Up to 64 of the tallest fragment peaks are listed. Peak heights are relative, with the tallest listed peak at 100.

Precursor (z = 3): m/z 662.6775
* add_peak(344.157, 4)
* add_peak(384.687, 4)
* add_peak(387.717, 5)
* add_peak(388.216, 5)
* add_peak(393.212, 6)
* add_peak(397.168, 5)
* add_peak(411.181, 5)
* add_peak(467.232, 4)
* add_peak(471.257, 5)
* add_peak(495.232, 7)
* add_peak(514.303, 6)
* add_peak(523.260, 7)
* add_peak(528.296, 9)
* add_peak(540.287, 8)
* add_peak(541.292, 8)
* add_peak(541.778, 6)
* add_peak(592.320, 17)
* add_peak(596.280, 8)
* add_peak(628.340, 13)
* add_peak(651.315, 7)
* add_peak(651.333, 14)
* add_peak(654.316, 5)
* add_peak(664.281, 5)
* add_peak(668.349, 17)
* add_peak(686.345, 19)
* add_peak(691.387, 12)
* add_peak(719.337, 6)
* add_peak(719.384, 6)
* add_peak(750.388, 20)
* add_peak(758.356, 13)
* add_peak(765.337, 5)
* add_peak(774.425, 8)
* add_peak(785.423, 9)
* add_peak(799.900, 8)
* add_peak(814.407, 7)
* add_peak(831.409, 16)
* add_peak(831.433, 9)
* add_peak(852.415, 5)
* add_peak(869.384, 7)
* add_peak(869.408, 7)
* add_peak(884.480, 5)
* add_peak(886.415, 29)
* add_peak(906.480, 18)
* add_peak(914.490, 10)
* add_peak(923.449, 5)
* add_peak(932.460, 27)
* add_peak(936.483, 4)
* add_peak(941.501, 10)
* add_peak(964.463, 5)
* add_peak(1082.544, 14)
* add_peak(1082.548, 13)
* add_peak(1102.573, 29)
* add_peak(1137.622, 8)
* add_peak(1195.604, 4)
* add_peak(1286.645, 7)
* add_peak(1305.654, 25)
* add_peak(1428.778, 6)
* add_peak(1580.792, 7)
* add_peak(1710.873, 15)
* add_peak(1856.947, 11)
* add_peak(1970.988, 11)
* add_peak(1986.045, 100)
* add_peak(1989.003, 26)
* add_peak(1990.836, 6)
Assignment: KFIC[Carbamidomethyl]HVVGITYQHIDR
Estimated probability: 0.99
Not ruled out: none
Modified residues: carbamidomethylation on C4
Mass error: -10.0 ppm
Matched intensity: 49%
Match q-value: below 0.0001
From protein: Eukaryotic translation initiation factor 3 subunit K (Eif3k, Q9DBZ5)
Taxon: Mus musculus
Identified fragments: 540.287 -> y4, 668.349 -> y5, 831.409 -> y6, 932.460 -> y7, 1102.573 -> y9, 719.384 -> y12++, 1710.873 -> y14, 686.345 -> b5, 785.423 -> b6, 393.212 -> b6++, 884.480 -> b7, 941.501 -> b8, 471.257 -> b8++, 906.480 -> b15++, 523.260 -> y4-NH3, 651.315 -> y5-NH3, 592.320 -> y10-H2O++, 1580.792 -> y13-NH3, 1137.622 -> b10-H2O, 651.333 -> b11-NH3++, 1986.045 -> precursor, 397.168 -> int. C[Carbamidomethyl]HV, 411.181 -> int. IC[Carbamidomethyl]H

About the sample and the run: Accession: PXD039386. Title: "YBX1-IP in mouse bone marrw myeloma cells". Species of origin: Mus musculus. Experimental condition: material: bone marrow myeloma cells; treatment: immunoprecipitation with anti-YBX1 antibody; extract: YBX1 immunoprecipitate, in-gel trypsin digest. The protease here was trypsin. Acquisition: CID on Q Exactive HF.